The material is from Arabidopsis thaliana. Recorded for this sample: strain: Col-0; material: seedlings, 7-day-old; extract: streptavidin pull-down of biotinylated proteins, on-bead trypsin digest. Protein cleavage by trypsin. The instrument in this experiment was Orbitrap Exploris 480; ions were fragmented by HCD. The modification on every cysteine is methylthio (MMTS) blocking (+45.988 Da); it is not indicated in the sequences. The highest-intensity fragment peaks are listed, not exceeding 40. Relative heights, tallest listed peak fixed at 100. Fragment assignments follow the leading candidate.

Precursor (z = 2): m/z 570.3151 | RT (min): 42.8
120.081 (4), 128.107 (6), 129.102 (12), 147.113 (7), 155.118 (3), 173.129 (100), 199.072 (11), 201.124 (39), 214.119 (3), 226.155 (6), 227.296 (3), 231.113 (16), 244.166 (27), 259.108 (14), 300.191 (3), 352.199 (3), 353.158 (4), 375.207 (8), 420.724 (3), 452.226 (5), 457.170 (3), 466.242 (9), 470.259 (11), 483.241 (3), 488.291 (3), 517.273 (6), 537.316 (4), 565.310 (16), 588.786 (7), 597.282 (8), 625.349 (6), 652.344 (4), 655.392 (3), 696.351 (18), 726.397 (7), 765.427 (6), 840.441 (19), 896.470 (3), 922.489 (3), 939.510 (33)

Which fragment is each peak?
y1 +K at 147.113, y2 +P at 244.166, y3 +M at 375.207, y4 +L at 488.291, y5 +H at 625.349, y6 +T at 726.397, y7 +N at 840.441, y7++ at 420.724, y8 +V at 939.510, y8++ at 470.259, b2 +TV at 201.124, b3 +V at 300.191, b6 +NTH at 652.344, b7 +L at 765.427, b8 +M at 896.470, y1-H2O at 129.102, y2-H2O at 226.155, y8-NH3 at 922.489, a2 at 173.129, internal-VN at 214.119, internal-THL at 352.199, internal-NTH at 353.158, internal-VNTH at 452.226, internal-NTHL at 466.242, internal-THLM at 483.241

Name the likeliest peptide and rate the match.
TVVNTHLMPK [99%]

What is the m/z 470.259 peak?
The annotation at m/z 470.259 is y8++, which stands for the last 8 residues (VNTHLMPK), charge 2+.

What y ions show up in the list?
y1, y2, y3, y4, y5, y6, y7 and y8.